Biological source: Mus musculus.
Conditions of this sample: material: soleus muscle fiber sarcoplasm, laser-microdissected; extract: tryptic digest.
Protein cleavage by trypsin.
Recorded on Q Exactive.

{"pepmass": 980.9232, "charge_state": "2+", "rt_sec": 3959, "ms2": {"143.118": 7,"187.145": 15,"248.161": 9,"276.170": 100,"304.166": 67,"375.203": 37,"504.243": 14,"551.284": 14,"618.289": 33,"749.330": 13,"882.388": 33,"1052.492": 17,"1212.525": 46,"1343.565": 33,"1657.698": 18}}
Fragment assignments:
| m/z | ion |
|---|---|
| 248.161 | y2 |
| 276.170 | a2 |
| 304.166 | b2 |
| 375.203 | b3 |
| 504.243 | b4 |
| 551.284 | y5 |
| 618.289 | b5 |
| 749.330 | b6 |
| 882.388 | y8 |
| 1052.492 | y10 |
| 1212.525 | y11 |
| 1343.565 | y12 |
| 1657.698 | y15 |
Hits:
  [Carbamidomethyl]-VFAENMC[Carbamidomethyl]GLSEDATMTK (0.75)
  something else (0.25)